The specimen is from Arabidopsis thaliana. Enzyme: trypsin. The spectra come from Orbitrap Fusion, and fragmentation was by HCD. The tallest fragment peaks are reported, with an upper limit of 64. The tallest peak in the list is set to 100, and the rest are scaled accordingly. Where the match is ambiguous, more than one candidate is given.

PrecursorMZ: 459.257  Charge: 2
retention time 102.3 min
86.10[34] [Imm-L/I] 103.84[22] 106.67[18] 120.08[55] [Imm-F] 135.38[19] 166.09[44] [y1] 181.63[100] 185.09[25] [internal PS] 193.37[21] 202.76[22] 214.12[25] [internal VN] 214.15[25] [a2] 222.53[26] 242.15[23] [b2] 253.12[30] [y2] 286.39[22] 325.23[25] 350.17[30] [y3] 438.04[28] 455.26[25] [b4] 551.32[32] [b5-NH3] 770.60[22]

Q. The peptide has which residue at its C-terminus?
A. F, phenylalanine.

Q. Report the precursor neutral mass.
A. The m/z less the proton mass (1.00728), all multiplied by 2, is 916.499 Da.

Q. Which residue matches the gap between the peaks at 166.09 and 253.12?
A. Here the gap is 87.03, a match for serine (S) with its residue mass of 87.03.

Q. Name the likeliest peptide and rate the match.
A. QLVNIPSF, 0.99

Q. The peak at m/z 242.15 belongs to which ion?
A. m/z 242.15 is labelled b2, which refers to the first 2 residues (QL), charge 1+.

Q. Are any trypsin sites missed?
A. None were missed.